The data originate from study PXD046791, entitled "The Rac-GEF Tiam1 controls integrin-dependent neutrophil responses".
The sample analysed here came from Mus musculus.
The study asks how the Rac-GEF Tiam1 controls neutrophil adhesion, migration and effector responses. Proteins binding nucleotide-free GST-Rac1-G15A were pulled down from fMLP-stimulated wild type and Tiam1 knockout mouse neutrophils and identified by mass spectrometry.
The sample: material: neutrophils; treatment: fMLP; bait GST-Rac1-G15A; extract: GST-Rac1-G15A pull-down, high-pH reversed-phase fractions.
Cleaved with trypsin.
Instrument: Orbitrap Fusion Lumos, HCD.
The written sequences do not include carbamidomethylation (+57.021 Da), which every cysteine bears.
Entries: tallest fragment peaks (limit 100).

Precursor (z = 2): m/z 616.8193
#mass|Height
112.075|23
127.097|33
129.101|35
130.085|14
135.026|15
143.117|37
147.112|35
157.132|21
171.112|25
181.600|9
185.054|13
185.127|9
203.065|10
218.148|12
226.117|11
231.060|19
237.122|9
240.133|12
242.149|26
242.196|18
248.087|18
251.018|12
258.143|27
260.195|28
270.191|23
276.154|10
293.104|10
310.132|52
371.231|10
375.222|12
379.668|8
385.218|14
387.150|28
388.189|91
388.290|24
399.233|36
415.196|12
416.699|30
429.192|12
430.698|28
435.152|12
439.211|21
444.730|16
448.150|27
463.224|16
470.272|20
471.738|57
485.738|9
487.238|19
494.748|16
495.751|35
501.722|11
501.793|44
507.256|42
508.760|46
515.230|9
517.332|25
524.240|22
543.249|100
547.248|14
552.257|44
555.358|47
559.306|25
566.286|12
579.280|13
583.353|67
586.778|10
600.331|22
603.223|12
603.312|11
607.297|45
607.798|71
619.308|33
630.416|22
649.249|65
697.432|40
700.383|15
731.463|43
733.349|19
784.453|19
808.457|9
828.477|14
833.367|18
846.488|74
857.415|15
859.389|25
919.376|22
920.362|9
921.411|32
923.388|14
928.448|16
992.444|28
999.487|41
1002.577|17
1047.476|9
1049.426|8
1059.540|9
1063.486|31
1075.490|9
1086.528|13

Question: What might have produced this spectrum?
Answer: {"DDK[+27.9949]DTIEKLK": "90%"}

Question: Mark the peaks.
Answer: 129.101 = y1-18, 130.085 = y1-17, 147.112 = y1, 203.065 = a2, 231.060 = b2, 260.195 = y2, 387.150 = b3, 388.290 = y3, 501.793 = y8(2+), 517.332 = y4, 559.306 = y9(2+), 603.223 = b5, 630.416 = y5, 731.463 = y6, 828.477 = y7-18, 846.488 = y7, 1002.577 = y8, 1086.528 = b9

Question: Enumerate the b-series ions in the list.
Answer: b2, b3, b5 and b9.